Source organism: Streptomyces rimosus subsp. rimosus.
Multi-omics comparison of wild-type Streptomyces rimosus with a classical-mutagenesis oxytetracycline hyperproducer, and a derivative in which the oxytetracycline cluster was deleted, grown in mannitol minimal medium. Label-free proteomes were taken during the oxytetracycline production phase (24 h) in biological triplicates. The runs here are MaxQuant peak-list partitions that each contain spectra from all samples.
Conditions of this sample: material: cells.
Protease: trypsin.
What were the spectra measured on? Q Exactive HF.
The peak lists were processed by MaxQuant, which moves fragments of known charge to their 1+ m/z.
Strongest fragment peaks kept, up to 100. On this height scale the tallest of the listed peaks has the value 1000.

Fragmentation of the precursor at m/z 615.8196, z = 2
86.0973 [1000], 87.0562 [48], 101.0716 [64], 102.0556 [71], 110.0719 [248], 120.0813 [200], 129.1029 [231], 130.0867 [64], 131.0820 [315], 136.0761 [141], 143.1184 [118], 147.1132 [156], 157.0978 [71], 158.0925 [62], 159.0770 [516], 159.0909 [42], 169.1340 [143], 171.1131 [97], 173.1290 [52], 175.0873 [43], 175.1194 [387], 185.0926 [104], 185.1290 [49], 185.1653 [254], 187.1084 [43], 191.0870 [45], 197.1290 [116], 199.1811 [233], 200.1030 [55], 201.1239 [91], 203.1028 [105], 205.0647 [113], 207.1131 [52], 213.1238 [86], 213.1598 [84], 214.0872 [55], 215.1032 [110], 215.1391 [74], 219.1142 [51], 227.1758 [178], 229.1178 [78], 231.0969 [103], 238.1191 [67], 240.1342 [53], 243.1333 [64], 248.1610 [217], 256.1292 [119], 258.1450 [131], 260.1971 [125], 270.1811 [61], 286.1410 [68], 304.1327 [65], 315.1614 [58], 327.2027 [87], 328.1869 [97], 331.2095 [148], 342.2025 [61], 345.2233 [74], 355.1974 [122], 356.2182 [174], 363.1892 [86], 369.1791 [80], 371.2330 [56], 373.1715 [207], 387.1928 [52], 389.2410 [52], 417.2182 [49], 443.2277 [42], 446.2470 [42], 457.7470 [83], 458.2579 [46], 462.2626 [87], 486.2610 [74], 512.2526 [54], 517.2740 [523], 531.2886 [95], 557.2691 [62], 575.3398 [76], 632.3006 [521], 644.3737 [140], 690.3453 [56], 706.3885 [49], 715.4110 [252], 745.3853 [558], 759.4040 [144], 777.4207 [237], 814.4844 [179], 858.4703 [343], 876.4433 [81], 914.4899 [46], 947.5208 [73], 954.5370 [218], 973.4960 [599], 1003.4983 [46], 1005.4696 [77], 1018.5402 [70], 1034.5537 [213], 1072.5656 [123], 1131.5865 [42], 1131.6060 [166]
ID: SAVDLLDGEGVR
Estimated confidence: confident, 99%
Modifications: none
Theoretical neutral mass: 1229.6252 Da
Matched intensity: 51%
Backbone bonds with an ion: 8 of 11
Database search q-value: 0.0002
Protein match: Arsenate reductase (arsC2, A0ABY3Z7S6)
Position in protein: 14-25
Taxon: Streptomyces rimosus
Measured neutral mass: 1229.625 Da
Assigned peaks:
* 86.0973 = imm. L/I
* 102.0556 = imm. E
* 129.1029 = internal GV-CO
* 131.0820 = a_2
* 143.1184 = internal AV-CO
* 157.0978 = internal GV
* 158.0925 = y_1-NH3
* 159.0770 = b_2
* 171.1131 = internal AV
* 175.1194 = y_1
* 187.1084 = internal VD-CO
* 199.1811 = internal LL-CO
* 201.1239 = internal DL-CO
* 215.1032 = internal VD
* 227.1758 = internal LL
* 229.1178 = internal DL
* 240.1342 = b_3-H2O
* 258.1450 = b_3
* 286.1410 = internal AVD
* 328.1869 = internal VDL
* 331.2095 = y_3
* 342.2025 = internal DLL
* 373.1715 = b_4
* 443.2277 = y_4-NH3
* 486.2610 = b_5
* 517.2740 = y_5
* 632.3006 = y_6
* 745.3853 = y_7
* 858.4703 = y_8
* 973.4960 = y_9
* 1072.5656 = y_10